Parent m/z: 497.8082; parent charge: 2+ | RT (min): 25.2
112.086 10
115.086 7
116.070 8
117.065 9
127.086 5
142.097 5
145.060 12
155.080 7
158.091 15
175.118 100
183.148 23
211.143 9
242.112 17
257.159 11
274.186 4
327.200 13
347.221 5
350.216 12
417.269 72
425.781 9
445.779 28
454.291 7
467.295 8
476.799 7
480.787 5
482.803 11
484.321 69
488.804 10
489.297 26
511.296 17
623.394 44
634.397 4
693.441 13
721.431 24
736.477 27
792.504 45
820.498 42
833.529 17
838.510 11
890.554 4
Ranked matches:
#1 SGPIRPIVR (0.99)
Elemental formula: C44H79N15O11
Theoretical neutral mass: 993.6083 Da
Precursor error: -6.5 ppm
Bond coverage: 6 of 8
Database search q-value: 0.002
Protein match: Large ribosomal subunit protein eL13 (RPL13, P26373)
Neutral mass: 993.602 Da
Termini: one end was not made by the enzyme
Residues whose order the peaks leave open: I4-R5, P6-I7
Assigned peaks: 175.118 (y1), 417.269 (y7-NH3²⁺), 484.321 (y4), 792.504 (a8), 623.394 (y5-NH3), 820.498 (b8), 445.779 (y8-NH3²⁺), 736.477 (y6-NH3), 489.297 (prec-NH3²⁺), 721.431 (b7), 183.148 (internal PI-CO), 833.529 (y7-NH3), 511.296 (b5), 242.112 (b3), 158.091 (y1-NH3), 145.060 (b2), 257.159 (y2-NH3), 112.086 (imm. R-NH3), 488.804 (prec-H2O²⁺), 117.065 (a2), 425.781 (y7²⁺), 211.143 (internal PI), 467.295 (y4-NH3), 155.080 (internal GP), 454.291 (y8²⁺), 127.086 (internal GP-CO), 890.554 (y8-NH3), 274.186 (y2)

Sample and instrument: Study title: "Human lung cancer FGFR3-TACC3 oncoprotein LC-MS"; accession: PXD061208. The material is from Homo sapiens. Conditions of this sample: strain: A549; material: cell lysate immunoprecipitate; extract: anti-FLAG immunoprecipitation. Digest: trypsin. Fragmentation: HCD; instrument: Orbitrap Exploris 480.